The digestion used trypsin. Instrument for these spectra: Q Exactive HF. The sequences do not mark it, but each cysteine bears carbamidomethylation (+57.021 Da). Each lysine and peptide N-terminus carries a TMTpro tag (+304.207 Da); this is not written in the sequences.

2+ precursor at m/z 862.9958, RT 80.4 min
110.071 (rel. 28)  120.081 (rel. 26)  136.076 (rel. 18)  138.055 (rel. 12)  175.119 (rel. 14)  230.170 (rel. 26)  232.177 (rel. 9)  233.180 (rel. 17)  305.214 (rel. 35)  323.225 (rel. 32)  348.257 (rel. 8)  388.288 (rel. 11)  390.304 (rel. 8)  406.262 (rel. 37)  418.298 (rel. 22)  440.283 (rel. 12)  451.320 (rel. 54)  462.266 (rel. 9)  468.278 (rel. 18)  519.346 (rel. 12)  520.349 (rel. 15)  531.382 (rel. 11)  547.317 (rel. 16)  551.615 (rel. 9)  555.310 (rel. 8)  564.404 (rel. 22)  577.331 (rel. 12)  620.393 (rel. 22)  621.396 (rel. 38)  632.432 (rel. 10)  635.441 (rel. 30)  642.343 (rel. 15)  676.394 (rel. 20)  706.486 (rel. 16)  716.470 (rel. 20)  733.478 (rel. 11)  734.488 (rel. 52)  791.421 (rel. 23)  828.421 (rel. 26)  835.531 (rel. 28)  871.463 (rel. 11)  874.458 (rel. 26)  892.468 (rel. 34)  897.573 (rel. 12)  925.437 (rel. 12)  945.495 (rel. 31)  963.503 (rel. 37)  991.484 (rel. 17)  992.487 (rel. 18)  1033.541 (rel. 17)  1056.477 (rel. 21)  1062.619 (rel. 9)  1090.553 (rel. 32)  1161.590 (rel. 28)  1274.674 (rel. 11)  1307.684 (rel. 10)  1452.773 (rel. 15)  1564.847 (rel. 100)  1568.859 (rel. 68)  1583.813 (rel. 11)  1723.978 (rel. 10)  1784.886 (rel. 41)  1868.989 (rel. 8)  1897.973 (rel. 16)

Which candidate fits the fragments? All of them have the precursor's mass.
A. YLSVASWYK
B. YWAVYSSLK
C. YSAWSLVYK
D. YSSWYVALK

Option D. Matching b and y ions: 3 for A, 5 for B, 4 for C and 12 for D.

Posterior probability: 99%
Peak labels: {"y(1)": 451.320, "y(2)": 564.404, "y(3)": 635.441, "y(5)": 897.573, "b(1)": 468.278, "b(2)": 555.310, "b(3)": 642.343, "b(4)": 828.421, "b(5)": 991.484, "b(6)": 1090.553, "b(7)": 1161.590, "b(8)": 1274.674, "y(7)-NH3^2+": 577.331, "a(1)": 440.283, "imm. Y": 136.076, "cleaved tag": 305.214, "b(5) iso1": 992.487}